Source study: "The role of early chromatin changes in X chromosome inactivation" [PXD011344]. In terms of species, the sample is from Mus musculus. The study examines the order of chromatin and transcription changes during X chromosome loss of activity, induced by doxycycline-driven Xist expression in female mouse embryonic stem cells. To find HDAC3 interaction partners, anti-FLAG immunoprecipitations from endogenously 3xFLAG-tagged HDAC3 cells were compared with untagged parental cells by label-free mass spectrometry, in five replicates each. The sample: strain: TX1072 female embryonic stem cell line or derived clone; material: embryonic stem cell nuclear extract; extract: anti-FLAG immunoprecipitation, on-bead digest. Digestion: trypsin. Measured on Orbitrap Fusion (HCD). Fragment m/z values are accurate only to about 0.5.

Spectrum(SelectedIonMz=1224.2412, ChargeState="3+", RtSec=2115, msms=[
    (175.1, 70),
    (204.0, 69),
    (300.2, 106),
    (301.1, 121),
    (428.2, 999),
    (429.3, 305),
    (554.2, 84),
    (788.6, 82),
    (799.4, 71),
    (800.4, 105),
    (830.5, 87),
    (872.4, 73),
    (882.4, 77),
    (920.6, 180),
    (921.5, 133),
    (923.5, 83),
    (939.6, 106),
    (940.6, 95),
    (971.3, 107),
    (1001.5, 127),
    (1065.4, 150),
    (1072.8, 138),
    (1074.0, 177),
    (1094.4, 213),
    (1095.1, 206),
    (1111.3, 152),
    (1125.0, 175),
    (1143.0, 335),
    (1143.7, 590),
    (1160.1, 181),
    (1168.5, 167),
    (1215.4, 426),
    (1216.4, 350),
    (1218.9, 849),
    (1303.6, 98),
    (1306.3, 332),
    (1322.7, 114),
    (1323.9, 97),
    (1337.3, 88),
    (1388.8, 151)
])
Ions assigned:
y4	428.2
y4+i	429.3
b21^2	1072.8
b10	1001.5
b3	301.1
b6-H2O	554.2
y9-H2O	923.5
b9	872.4
First choice: NGEATVNGEENGAHAINNHSKPMEIDGDVEIPPSK
Estimated probability: 60%
Competing matches: something else, probability 40%
Observed mass: 3669.702 Da